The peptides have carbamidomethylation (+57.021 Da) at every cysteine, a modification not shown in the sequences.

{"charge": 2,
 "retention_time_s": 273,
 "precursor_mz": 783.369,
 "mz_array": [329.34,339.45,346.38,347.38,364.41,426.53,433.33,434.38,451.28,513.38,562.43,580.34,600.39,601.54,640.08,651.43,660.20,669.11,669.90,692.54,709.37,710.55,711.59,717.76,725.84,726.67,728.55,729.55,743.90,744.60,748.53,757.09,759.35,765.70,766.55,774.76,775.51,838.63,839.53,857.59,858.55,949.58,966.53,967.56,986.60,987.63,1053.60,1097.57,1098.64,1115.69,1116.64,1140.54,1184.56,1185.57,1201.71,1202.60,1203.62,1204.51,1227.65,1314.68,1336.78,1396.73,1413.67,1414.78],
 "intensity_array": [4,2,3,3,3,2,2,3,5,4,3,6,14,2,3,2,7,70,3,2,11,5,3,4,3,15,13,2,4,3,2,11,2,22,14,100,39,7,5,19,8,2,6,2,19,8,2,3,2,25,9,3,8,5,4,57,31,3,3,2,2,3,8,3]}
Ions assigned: 339.45 is y3 +SVK(+6) | 513.38 is y5 +SS | 600.39 is y6 +S | 728.55 is y7 +Q | 857.59 is y8 +E | 986.60 is y9 +E | 1115.69 is y10 +E | 1202.60 is y11 +S | 1336.78 is y12 +K(+6) | 669.11 is y12(2+) | 726.67 is y13(2+) +D | 364.41 is b3 +NDK(+6) | 451.28 is b4 +S | 580.34 is b5 +E | 709.37 is b6 +E | 966.53 is b8 +EQ | 1053.60 is b9 +S | 1140.54 is b10 +S | 1227.65 is b11 +S | 1314.68 is b12 +S | 1413.67 is b13 +V | 1097.57 is y10-H2O | 1184.56 is y11-H2O | 346.38 is b3-H2O | 347.38 is b3-NH3 | 433.33 is b4-H2O | 434.38 is b4-NH3 | 562.43 is b5-H2O | 949.58 is b8-NH3 | 1396.73 is b13-NH3 | 774.76 is precursor-H2O(2+) | 601.54 is y6 M+1 | 729.55 is y7 M+1 | 858.55 is y8 M+1 | 967.56 is b8 M+1 | 987.63 is y9 M+1 | 1116.64 is y10 M+1 | 1203.62 is y11 M+1 | 1414.78 is b13 M+1
Ranked matches:
#1 NDK(+6)SEEEQSSSSVK(+6) [0.99]
Modifications: a heavy SILAC label on K3 and a heavy SILAC label on K14
Calculated mass: 1564.7255 Da
Bonds covered: 13 of 13
Protein match: Heterogeneous nuclear ribonucleoproteins C1/C2 (HNRNPC, P07910)
Neutral mass: 1564.723 Da
Order not shown by the fragments: none

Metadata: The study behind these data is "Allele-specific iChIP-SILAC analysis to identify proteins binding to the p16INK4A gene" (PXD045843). The specimen is from Homo sapiens. Cleaved with trypsin. Measured on LTQ Orbitrap Velos (CID). Fragment tolerance: 0.5 m/z.